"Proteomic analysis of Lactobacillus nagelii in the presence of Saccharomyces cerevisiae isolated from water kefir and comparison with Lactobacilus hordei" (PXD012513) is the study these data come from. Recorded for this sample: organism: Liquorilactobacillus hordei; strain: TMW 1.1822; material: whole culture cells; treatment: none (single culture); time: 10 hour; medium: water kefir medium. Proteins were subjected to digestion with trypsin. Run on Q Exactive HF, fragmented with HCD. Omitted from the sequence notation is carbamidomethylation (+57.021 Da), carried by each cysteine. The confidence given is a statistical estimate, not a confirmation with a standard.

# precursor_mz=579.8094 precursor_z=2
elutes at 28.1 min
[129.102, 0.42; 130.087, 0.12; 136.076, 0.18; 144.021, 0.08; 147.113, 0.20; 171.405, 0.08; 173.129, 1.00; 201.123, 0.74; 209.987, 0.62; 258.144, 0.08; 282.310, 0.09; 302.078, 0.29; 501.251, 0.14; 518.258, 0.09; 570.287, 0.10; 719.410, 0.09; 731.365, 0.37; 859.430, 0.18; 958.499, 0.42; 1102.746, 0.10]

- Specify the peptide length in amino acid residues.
  10 residues.

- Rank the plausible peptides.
  TVVQNVNQEK
Conf.: high, 99%

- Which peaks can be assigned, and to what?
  {"147.11": "y1 +K", "518.26": "y4 +NQE", "731.37": "y6 +NV", "859.43": "y7 +Q", "958.50": "y8 +V", "201.12": "b2 +TV", "129.10": "y1-H2O", "130.09": "y1-NH3", "258.14": "y2-H2O", "173.13": "a2"}